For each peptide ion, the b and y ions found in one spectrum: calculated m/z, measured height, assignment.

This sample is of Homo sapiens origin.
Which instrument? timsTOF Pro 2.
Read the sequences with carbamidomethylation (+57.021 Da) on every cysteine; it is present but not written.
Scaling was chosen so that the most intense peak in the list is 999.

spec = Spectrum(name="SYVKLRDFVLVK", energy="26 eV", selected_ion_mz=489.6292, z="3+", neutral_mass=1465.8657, msms={251.103: (673, "b2"), 350.171: (436, "b3"), 495.311: (999, "y8^2"), 505.277: (690, "b8^2"), 554.811: (982, "b9^2"), 559.358: (811, "y9^2"), 608.892: (850, "y10^2"), 611.353: (601, "b10^2"), 690.424: (436, "y11^2"), 989.614: (237, "y8"), 1221.699: (359, "b10")})

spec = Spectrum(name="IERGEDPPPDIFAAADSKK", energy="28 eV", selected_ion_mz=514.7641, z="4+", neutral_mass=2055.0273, msms={345.693: (468, "y7^2"), 350.667: (340, "b6^2"), 362.240: (536, "y3"), 399.193: (468, "b7^2"), 419.227: (579, "y8^2"), 447.719: (404, "b8^2"), 477.267: (803, "y4"), 548.304: (384, "y5"), 553.759: (576, "b10^2"), 581.809: (539, "y11^2"), 585.299: (40, "b5"), 610.301: (344, "b11^2"), 619.341: (428, "y6"), 630.335: (999, "y12^2"), 678.862: (460, "y13^2"), 690.378: (483, "y7"), 700.326: (184, "b6"), 797.379: (867, "b7"), 837.446: (220, "y8"), 950.531: (292, "y9"), 1065.557: (296, "y10"), 1106.511: (268, "b10"), 1162.610: (156, "y11"), 1219.595: (296, "b11")})

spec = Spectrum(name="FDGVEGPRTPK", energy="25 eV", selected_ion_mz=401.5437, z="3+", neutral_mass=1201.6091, msms={328.198: (71, "y6^2"), 392.719: (400, "y7^2"), 470.764: (373, "y9^2"), 528.278: (460, "y10^2"), 598.367: (274, "y5"), 655.389: (999, "y6"), 784.431: (511, "y7"), 883.500: (270, "y8")})

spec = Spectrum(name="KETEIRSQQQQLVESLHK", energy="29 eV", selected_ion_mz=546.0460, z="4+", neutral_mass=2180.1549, msms={284.172: (361, "y2"), 307.169: (96, "y5^2"), 356.703: (311, "y6^2"), 379.214: (370, "b6^2"), 397.256: (156, "y3"), 413.245: (53, "y7^2"), 422.730: (375, "b7^2"), 484.288: (410, "y4"), 486.759: (311, "b8^2"), 488.235: (213, "b4"), 541.304: (313, "y9^2"), 550.788: (712, "b9^2"), 601.319: (307, "b5"), 613.330: (839, "y5"), 614.818: (999, "b10^2"), 669.362: (307, "y11^2"), 678.847: (337, "b11^2"), 712.399: (835, "y6"), 712.878: (419, "y12^2"), 735.389: (315, "b12^2"), 757.420: (169, "b6"), 784.923: (223, "b13^2"), 790.929: (226, "y13^2"), 825.483: (489, "y7"), 844.452: (195, "b7"), 849.444: (340, "b14^2"), 892.961: (243, "b15^2"), 953.541: (151, "y8"), 972.511: (147, "b8"), 1100.569: (85, "b9"), 1228.628: (123, "b10")})

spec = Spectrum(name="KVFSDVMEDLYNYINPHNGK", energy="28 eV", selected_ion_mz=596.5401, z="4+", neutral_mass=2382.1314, msms={528.765: (940, "y9^2"), 552.289: (642, "y5"), 577.298: (343, "b5"), 610.296: (868, "y10^2"), 666.332: (729, "y6"), 676.366: (999, "b6"), 779.416: (460, "y7"), 788.873: (912, "y13^2"), 807.407: (839, "b7"), 936.450: (445, "b8"), 942.479: (503, "y8"), 1051.476: (547, "b9"), 1056.522: (539, "y9"), 1164.561: (66, "b10"), 1441.667: (365, "b12")})

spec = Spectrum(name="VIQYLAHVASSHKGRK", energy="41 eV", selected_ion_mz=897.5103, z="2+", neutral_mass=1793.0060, msms={504.282: (587, "b4"), 617.366: (999, "b5"), 625.389: (774, "y5"), 688.403: (986, "b6"), 799.453: (874, "y7"), 924.530: (350, "b8"), 969.559: (250, "y9"), 1169.631: (774, "b11"), 1177.655: (861, "y11")})

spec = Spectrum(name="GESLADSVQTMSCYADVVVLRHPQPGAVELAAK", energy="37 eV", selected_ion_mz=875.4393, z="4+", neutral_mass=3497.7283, msms={274.103: (755, "b3"), 387.187: (250, "b4"), 458.225: (505, "b5"), 540.806: (813, "y11^2"), 573.251: (668, "b6"), 660.284: (372, "b7"), 759.352: (999, "b8"), 793.462: (407, "y15^2"), 842.996: (523, "y16^2"), 855.493: (279, "y9"), 892.531: (523, "y17^2"), 985.563: (715, "y19^2"), 988.458: (720, "b10"), 1119.499: (197, "b11"), 1147.110: (546, "y21^2"), 1190.626: (296, "y22^2"), 1210.073: (343, "b22^2"), 1256.146: (616, "y23^2"), 1306.670: (331, "y24^2"), 1370.699: (883, "y25^2")})